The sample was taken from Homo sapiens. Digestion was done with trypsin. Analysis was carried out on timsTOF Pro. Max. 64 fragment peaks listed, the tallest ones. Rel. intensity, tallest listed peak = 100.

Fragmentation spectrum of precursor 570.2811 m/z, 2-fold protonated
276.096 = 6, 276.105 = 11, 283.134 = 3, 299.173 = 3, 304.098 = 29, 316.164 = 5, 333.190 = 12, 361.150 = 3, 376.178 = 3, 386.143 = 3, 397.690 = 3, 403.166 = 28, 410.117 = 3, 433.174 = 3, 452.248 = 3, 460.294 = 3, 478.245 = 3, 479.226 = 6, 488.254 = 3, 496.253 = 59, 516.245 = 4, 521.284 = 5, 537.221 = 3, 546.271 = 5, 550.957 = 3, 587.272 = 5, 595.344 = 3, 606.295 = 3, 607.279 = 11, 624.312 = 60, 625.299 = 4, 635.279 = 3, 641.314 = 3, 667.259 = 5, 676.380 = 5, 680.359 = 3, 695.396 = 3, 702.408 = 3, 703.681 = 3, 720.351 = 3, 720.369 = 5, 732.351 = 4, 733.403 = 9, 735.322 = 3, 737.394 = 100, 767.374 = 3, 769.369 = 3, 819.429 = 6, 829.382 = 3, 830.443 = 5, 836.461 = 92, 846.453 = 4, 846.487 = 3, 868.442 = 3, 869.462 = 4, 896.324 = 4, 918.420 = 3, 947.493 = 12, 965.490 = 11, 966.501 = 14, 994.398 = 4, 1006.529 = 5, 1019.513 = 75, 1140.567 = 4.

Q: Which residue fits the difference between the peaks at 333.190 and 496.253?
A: Peak-to-peak difference 163.063; matches tyrosine (Y), residue mass 163.063.

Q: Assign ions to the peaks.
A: 276.11 a2 | 304.10 b2 | 316.16 y3-NH3 | 333.19 y3 | 403.17 b3 | 478.25 y4-H2O | 479.23 y4-NH3 | 488.25 a4 | 496.25 y4 | 516.25 b4 | 606.30 y5-H2O | 607.28 y5-NH3 | 624.31 y5 | 720.37 y6-NH3 | 737.39 y6 | 836.46 y7 | 947.49 y8-H2O

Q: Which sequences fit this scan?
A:
#1 C(pam)EVLQYSAR (confidence 0.99)

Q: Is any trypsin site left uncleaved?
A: No.

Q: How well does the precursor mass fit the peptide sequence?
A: The expected m/z is 570.2793, making the error +3.1 ppm.

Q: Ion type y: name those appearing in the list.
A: y3, y4, y5, y6 and y7.